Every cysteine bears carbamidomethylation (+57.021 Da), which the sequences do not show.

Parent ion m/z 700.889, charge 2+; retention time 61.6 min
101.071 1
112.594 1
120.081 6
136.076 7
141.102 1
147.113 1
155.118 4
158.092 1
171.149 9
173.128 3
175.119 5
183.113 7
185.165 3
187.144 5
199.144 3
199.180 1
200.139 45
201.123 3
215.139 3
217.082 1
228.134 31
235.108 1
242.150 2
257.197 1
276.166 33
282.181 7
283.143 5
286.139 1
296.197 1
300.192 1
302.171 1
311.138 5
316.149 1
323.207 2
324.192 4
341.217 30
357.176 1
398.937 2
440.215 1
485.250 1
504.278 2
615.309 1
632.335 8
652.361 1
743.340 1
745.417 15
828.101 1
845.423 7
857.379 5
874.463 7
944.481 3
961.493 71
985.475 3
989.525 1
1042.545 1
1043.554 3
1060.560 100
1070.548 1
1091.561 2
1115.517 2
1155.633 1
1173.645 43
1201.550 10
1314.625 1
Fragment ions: 101.071 [imm Q] | 158.092 [y1-NH3] | 175.119 [y1] | 200.139 [a2] | 217.082 [SE internal] | 228.134 [b2] | 242.150 [LQ internal] | 276.166 [y2] | 316.149 [VSE internal] | 323.207 [b3-H2O] | 324.192 [b3-NH3] | 341.217 [b3] | 357.176 [QLD internal] | 504.278 [y4] | 615.309 [y5-NH3] | 632.335 [y5] | 745.417 [y6] | 874.463 [y7] | 961.493 [y8] | 1042.545 [y9-H2O] | 1060.560 [y9] | 1155.633 [y10-H2O] | 1173.645 [y10]
Best match: NLIVSELQLDTR
Reliability: secure, 99%
Modified residues: none
Chemical formula: C60H105N17O21
Theoretical neutral mass: 1399.7671 Da
Share of listed intensity explained: 76%
Backbone bonds with an ion: 9 of 11
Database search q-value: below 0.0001
Neutral mass: 1399.763 Da
Residues whose order the peaks leave open: N1-L2, L9-D10
Probable co-eluting peptide: VVTLSLGDLSEKNEEYFR/3 at m/z 700.36, with 199.144 [b2] | 300.192 [b3] | 485.250 [y3] | 857.379 [y6] | 985.475 [y7] | 1201.550 [y9] | 1314.625 [y10]

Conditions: This one is from Schistosoma mansoni. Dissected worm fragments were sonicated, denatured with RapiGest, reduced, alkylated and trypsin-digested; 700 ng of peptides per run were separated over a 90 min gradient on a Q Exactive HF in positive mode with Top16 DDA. Sample details: material: esophageal fragment of adult worm; time: adult, 45 days after mouse infection. Peptides were produced with trypsin as the protease. The data come from Q Exactive HF.